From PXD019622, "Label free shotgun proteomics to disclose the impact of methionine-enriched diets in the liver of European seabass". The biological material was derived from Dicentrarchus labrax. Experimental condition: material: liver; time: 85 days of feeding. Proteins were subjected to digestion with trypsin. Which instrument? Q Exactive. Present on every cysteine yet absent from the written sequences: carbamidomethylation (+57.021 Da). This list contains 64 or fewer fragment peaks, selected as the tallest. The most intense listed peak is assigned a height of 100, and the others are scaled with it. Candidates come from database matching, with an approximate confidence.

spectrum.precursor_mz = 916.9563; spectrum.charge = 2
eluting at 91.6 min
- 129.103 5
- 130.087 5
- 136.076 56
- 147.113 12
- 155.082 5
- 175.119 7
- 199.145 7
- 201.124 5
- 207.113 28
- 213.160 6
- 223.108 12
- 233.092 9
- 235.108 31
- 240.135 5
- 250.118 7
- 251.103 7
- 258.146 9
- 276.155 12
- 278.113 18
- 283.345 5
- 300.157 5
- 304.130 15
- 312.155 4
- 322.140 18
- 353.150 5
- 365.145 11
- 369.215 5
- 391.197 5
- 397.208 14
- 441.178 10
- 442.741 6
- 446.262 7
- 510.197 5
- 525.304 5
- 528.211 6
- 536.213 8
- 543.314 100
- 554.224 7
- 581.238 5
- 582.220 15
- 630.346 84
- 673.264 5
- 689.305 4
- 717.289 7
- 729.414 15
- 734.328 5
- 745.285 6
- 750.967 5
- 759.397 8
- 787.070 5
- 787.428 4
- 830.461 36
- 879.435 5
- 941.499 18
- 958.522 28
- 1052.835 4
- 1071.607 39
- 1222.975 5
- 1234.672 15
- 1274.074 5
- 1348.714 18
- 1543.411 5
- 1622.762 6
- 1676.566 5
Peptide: YASYNYLQTVSPGLEK
Estimated confidence: 0.99
Mods: none
Formula: C84H125N19O27
Bond coverage: 13 of 15
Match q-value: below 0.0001
Protein: Mannosyl-oligosaccharide glucosidase (mogs, A0A8C4EEN3)
Residues: 254-269
Residues the ladder does not order: Y1-A2, G13-L14
Matched peaks: {"147.113": "y1 +K", "276.155": "y2 +E", "446.262": "y4 +GL", "543.314": "y5 +P", "630.346": "y6 +S", "729.414": "y7 +V", "830.461": "y8 +T", "958.522": "y9 +Q", "1071.607": "y10 +L", "1234.672": "y11 +Y", "1348.714": "y12 +N", "235.108": "b2 +YA", "322.140": "b3 +S", "129.103": "y1-H2O", "130.087": "y1-NH3", "258.146": "y2-H2O", "525.304": "y5-H2O", "941.499": "y9-NH3", "304.130": "b3-H2O", "581.238": "b5-H2O", "582.220": "b5-NH3", "745.285": "b6-NH3", "207.113": "a2", "155.082": "PG internal", "201.124": "TV internal", "223.108": "SY-CO internal", "233.092": "SY-H2O internal", "250.118": "YN-CO internal", "251.103": "SY internal", "278.113": "YN internal", "300.157": "GLE internal", "365.145": "SYN internal", "391.197": "NYL internal", "397.208": "PGLE internal", "441.178": "YNY internal", "528.211": "SYNY internal", "136.076": "immonium Y"}